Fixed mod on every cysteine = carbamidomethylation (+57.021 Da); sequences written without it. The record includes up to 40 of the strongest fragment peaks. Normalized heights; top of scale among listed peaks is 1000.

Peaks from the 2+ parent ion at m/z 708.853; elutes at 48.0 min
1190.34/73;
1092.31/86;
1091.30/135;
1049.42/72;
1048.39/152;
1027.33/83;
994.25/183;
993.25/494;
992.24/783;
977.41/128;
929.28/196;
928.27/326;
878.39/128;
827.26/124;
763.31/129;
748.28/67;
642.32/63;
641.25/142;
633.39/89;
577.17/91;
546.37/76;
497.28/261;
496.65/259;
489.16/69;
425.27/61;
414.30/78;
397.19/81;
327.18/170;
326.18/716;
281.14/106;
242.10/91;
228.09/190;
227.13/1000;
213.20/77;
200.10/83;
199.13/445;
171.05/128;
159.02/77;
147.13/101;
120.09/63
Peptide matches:
1. LLVVPM(+15.99)DGSHWF (likely)
2. LLVVP(+15.99)MDGSHWF (unlikely)
The fragments leave the site open.
Explained peaks, assuming the first: 489.16 = y3, 633.39 = y5, 748.28 = y6, 992.24 = y8, 496.65 = y8^2+, 1091.30 = y9, 546.37 = y9^2+, 1190.34 = y10, 227.13 = b2, 326.18 = b3, 425.27 = b4, 928.27 = b9, 199.13 = a2, 397.19 = a4, 641.25 = a6, 120.09 = immonium F, 159.02 = immonium W, 929.28 = b9 isotope, 993.25 = y8 isotope, 1092.31 = y9 isotope

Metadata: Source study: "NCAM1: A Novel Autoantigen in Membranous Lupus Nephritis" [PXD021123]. In terms of species, the sample is from Homo sapiens. Conditions of this sample: material: frozen kidney biopsy tissue; extract: IgG co-immunoprecipitation (protein G beads). The sample was digested using trypsin. The instrument was Orbitrap Fusion Lumos, and the fragmentation method was HCD. MS2 resolution: low (0.5 m/z tolerance).